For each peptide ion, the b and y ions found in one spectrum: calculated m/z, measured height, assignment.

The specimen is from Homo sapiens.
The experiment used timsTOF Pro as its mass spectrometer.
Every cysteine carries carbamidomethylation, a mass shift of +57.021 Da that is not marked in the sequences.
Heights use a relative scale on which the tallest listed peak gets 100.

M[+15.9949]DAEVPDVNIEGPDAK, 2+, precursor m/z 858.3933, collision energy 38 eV
263.07 -> 17 [b2]
334.11 -> 33 [b3]
430.23 -> 29 [y4]
463.15 -> 100 [b4]
487.25 -> 41 [y5]
562.22 -> 38 [b5]
616.29 -> 44 [y6]
729.38 -> 37 [y7]
774.30 -> 32 [b7]
843.42 -> 19 [y8]
873.37 -> 31 [b8]
942.49 -> 29 [y9]
1154.57 -> 46 [y11]
1229.54 -> 23 [b11]
1253.64 -> 38 [y12]

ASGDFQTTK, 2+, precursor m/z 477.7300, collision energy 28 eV
349.21 -> 76 [y3]
624.34 -> 100 [y5]
739.36 -> 62 [y6]
796.38 -> 49 [y7]
883.42 -> 82 [y8]

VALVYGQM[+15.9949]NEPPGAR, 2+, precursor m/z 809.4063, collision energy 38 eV
284.20 -> 64 [b3]
383.27 -> 48 [b4]
400.23 -> 51 [y4]
497.28 -> 69 [y5]
546.33 -> 54 [b5]
626.33 -> 55 [y6]
731.41 -> 62 [b7]
740.37 -> 39 [y7]
887.40 -> 45 [y8]
992.49 -> 35 [b9]
1015.46 -> 44 [y9]
1072.48 -> 100 [y10]
1121.53 -> 23 [b10]
1218.58 -> 5 [b11]
1235.55 -> 63 [y11]
1334.62 -> 29 [y12]

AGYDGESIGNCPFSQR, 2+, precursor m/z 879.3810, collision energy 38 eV
390.21 -> 75 [y3]
407.16 -> 47 [b4]
634.33 -> 100 [y5]
680.25 -> 88 [b7]
793.34 -> 92 [b8]
794.36 -> 71 [y6]
908.40 -> 55 [y7]
964.40 -> 15 [b10]
965.43 -> 69 [y8]
1124.43 -> 64 [b11]
1165.54 -> 45 [y10]

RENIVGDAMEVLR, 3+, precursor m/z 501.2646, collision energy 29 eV
286.15 -> 43 [b2]
387.27 -> 81 [y3]
400.19 -> 93 [b3]
495.26 -> 65 [y9^2]
513.28 -> 66 [b4]
516.31 -> 54 [y4]
612.35 -> 78 [b5]
647.35 -> 42 [y5]
669.37 -> 33 [b6]
718.39 -> 69 [y6]
784.39 -> 100 [b7]
855.43 -> 73 [b8]
890.44 -> 65 [y8]
986.47 -> 73 [b9]

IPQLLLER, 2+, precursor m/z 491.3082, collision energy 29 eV
304.16 -> 51 [y2]
417.25 -> 37 [y3]
452.29 -> 59 [b4]
530.33 -> 38 [y4]
643.41 -> 42 [y5]
771.47 -> 27 [y6]
868.53 -> 100 [y7]